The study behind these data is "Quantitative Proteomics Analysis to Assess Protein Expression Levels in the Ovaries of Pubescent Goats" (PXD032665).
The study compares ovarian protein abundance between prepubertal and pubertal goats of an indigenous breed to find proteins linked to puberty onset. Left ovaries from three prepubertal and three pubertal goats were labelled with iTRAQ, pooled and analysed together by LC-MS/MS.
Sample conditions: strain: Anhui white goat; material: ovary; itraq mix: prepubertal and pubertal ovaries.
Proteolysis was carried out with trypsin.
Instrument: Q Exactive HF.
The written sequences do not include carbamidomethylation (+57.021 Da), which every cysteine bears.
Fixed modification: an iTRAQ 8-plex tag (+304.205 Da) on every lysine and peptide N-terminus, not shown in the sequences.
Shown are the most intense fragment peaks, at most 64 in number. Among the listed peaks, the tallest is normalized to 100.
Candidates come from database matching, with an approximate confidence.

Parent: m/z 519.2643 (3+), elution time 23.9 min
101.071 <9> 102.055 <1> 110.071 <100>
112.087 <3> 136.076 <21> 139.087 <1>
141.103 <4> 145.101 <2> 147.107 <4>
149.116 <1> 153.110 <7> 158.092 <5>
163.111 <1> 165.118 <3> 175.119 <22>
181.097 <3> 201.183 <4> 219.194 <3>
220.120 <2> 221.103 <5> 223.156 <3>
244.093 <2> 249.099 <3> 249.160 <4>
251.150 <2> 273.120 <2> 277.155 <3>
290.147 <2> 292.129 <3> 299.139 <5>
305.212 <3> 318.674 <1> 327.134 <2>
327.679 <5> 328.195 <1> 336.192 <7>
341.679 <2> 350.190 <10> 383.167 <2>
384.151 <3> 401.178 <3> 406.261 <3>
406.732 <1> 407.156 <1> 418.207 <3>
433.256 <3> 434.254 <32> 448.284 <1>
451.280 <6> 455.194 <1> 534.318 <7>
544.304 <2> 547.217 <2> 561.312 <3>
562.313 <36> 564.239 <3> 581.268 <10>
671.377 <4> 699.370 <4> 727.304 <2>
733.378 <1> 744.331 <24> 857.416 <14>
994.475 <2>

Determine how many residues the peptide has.
Length: 9 residues.

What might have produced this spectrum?
* EQHLYYQDR | 0.99

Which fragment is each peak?
101.071 [immonium Q], 102.055 [immonium E], 110.071 [immonium H], 112.087 [immonium R-NH3], 136.076 [immonium Y], 158.092 [y1-NH3], 175.119 [y1], 223.156 [int. HL-CO], 244.093 [int. QD], 249.160 [int. LY-CO], 251.150 [int. HL], 273.120 [y2-NH3], 277.155 [int. LY], 290.147 [y2], 292.129 [int. YQ], 299.139 [int. YY-CO], 305.212 [whole tag], 327.134 [int. YY], 341.679 [b3-NH3 2+], 350.190 [b3 2+], 401.178 [y3-NH3], 406.261 [a1], 406.732 [b4 2+], 407.156 [int. YQD], 418.207 [y3], 434.254 [b1], 455.194 [int. YYQ], 534.318 [a2], 544.304 [b2-H2O], 562.313 [b2], 564.239 [y4-NH3], 581.268 [y4], 671.377 [a3], 699.370 [b3], 727.304 [y5-NH3], 744.331 [y5], 857.416 [y6], 994.475 [y7]

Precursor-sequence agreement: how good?
Theoretical m/z 519.2651; mass error -1.5 ppm.